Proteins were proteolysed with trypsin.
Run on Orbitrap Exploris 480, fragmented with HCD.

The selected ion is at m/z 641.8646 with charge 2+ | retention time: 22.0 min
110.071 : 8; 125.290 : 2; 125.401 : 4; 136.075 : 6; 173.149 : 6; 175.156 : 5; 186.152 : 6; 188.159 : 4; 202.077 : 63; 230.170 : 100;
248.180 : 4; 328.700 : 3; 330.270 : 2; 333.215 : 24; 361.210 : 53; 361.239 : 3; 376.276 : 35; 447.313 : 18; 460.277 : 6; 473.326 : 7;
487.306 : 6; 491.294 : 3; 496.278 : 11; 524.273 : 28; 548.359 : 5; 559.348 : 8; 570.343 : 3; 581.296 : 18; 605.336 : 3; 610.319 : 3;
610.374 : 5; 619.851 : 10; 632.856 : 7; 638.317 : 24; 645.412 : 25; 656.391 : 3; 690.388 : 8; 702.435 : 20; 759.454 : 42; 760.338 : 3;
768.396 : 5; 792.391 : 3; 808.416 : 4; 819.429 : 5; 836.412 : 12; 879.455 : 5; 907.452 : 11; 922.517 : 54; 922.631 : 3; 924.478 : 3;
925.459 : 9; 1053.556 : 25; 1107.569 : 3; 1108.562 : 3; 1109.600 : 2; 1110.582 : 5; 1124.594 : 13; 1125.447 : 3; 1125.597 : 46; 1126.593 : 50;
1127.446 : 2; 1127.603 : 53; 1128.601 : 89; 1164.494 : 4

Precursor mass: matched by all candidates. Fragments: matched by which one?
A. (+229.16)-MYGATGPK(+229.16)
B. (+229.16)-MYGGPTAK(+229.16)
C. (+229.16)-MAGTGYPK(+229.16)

B

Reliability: 99%
Fragment ions:
| m/z | ion |
|---|---|
| 136.08 | immonium Y |
| 230.17 | whole tag |
| 333.22 | a1+ |
| 361.21 | b1+ |
| 376.28 | y1+ |
| 447.31 | y2+ |
| 496.28 | a2+ |
| 524.27 | b2+ |
| 548.36 | y3+ |
| 581.30 | b3+ |
| 610.32 | a4+ |
| 632.86 | parent-H2O++ |
| 638.32 | b4+ |
| 645.41 | y4+ |
| 702.44 | y5+ |
| 759.45 | y6+ |
| 808.42 | a6+ |
| 836.41 | b6+ |
| 879.46 | a7+ |
| 907.45 | b7+ |
| 922.52 | y7+ |